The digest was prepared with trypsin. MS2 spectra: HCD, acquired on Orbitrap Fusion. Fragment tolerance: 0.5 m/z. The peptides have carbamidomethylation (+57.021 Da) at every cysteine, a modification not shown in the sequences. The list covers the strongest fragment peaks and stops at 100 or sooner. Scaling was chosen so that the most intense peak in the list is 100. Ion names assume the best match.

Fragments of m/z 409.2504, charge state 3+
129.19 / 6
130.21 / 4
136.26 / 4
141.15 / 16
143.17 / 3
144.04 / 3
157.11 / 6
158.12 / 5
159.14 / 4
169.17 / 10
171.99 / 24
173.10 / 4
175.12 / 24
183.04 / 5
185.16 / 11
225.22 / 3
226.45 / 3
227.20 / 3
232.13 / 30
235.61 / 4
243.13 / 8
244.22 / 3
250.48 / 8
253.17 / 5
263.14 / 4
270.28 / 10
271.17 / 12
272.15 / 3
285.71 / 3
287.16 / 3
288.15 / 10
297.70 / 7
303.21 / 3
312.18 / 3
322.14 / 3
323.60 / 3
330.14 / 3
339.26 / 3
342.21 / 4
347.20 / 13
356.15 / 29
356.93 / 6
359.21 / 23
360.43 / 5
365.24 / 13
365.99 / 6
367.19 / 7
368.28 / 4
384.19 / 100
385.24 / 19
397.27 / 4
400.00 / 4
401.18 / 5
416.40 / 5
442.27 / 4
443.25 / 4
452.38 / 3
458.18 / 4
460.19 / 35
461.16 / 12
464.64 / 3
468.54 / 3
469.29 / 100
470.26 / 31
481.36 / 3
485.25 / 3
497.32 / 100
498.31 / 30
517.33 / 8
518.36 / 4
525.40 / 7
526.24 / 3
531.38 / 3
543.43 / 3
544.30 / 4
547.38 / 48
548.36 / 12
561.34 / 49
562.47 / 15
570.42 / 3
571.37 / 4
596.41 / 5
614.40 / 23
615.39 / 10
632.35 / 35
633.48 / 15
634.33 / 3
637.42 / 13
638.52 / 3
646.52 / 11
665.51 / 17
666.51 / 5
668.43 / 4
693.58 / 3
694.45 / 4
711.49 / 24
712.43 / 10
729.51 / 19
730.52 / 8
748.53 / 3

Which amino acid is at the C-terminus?
Arginine (R)

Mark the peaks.
- 175.12: y1 +R
- 288.15: y2 +L
- 359.21: y3 +A
- 460.19: y4 +T
- 561.34: y5 +T
- 632.35: y6 +A
- 729.51: y7 +P
- 365.24: y7++
- 384.19: b3 +RLN
- 497.32: b4 +I
- 665.51: b6 +PA
- 271.17: y2-NH3
- 614.40: y6-H2O
- 270.28: b2 or y2-H2O
- 356.15: a3 or y7-H2O++
- 385.24: b3 iso1
- 461.16: y4 iso1
- 498.31: b4 iso1
- 562.47: y5 iso1
- 615.39: y6-H2O iso1
- 633.48: y6 iso1
- 666.51: b6 iso1
- 730.52: y7 iso1

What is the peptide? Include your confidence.
RLNIPATTALR
How sure: 99%

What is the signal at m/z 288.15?
m/z 288.15 is identified as y2, representing the last 2 residues (LR), charge 1+.

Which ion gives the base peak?
The peak at m/z 384.19 is assigned to b3, which represents the first 3 residues (RLN), charge 1+.

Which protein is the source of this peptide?
Urease subunit beta (ureB, B7KRY3), residues 67 to 77.